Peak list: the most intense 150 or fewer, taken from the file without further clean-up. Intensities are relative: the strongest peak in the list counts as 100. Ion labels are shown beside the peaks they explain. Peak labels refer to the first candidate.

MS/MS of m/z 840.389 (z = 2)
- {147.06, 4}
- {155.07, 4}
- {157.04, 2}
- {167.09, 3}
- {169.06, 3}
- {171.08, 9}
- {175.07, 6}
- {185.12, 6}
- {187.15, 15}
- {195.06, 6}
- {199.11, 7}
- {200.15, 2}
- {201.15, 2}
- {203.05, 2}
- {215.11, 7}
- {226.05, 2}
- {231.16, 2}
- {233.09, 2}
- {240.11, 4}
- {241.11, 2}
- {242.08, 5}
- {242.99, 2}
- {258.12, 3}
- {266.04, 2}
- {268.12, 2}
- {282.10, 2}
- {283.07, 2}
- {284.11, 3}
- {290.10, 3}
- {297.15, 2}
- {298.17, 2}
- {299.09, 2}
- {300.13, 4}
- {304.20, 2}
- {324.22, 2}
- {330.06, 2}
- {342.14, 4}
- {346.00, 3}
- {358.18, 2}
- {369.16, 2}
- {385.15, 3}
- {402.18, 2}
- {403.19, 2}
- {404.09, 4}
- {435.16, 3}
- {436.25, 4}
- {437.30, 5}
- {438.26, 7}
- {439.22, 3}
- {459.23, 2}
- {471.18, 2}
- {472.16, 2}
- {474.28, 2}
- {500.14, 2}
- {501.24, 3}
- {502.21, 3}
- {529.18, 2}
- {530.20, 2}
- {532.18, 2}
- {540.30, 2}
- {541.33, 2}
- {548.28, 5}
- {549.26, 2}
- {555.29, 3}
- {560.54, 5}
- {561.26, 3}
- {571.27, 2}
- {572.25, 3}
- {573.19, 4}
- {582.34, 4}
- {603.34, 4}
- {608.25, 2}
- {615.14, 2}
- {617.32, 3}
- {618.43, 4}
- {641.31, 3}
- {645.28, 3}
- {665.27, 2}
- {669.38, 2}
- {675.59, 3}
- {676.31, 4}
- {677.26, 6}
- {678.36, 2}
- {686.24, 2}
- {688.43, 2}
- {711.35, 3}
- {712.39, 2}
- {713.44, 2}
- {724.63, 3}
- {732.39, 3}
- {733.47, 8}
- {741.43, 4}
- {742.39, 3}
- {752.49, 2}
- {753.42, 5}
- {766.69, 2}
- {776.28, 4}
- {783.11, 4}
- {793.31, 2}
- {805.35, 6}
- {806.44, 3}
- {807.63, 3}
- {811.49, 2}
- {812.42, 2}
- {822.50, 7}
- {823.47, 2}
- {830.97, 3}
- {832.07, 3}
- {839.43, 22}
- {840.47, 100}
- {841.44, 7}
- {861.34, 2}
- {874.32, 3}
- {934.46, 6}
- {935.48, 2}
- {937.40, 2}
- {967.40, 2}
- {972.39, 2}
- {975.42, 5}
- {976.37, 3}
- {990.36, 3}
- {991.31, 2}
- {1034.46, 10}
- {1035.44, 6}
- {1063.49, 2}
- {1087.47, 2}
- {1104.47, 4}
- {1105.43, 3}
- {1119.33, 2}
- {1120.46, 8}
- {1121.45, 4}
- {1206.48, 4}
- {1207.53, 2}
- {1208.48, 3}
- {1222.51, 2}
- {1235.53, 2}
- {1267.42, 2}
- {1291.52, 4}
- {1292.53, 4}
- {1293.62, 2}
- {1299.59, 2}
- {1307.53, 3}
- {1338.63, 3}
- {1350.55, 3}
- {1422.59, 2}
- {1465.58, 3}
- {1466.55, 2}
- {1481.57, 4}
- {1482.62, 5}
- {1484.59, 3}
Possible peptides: no peptide assigned

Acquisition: The sample was taken from Homo sapiens. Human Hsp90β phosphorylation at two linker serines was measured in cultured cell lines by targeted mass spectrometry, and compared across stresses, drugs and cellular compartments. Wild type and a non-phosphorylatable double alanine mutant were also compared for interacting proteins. The spectra were recorded on Orbitrap Fusion. MS2 resolution: low (0.5 m/z tolerance).